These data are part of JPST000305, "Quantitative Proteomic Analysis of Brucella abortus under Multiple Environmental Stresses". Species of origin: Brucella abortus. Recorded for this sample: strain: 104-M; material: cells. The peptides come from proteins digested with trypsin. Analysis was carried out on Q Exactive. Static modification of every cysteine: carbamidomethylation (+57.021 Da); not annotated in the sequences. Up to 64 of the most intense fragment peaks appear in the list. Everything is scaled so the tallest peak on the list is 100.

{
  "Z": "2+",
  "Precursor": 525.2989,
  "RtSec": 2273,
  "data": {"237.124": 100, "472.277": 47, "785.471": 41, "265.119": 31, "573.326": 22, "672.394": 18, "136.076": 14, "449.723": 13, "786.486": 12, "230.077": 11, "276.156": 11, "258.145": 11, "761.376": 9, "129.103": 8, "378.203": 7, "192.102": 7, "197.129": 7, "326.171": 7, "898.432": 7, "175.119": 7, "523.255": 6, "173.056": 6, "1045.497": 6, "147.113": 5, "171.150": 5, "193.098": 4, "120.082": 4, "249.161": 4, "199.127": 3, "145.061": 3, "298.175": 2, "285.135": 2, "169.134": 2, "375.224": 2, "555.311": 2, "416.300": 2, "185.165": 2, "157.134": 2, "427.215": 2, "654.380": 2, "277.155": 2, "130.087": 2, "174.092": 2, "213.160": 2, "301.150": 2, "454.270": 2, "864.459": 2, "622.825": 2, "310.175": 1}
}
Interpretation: TYLVTPVEK (secure)
Calculated mass: 1048.5805 Da
Precursor mass error: +2.7 ppm
Cleavages seen: 7 of 8
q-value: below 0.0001
Taxon: Brucella abortus
Precursor neutral mass: 1048.583 Da
Order not shown by the fragments: T1-Y2
Assigned peaks: 147.113 is y1, 276.156 is y2, 375.224 is y3, 472.277 is y4, 573.326 is y5, 672.394 is y6, 785.471 is y7, 265.119 is b2, 378.203 is b3, 129.103 is y1-H2O, 130.087 is y1-NH3, 258.145 is y2-H2O, 454.270 is y4-H2O, 555.311 is y5-H2O, 654.380 is y6-H2O, 237.124 is a2, 169.134 is int. PV-CO, 185.165 is int. LV-CO, 197.129 is int. PV, 213.160 is int. LV, 249.161 is int. YL-CO, 277.155 is int. YL, 298.175 is int. VTP, 326.171 is int. PVE, 136.076 is Y immonium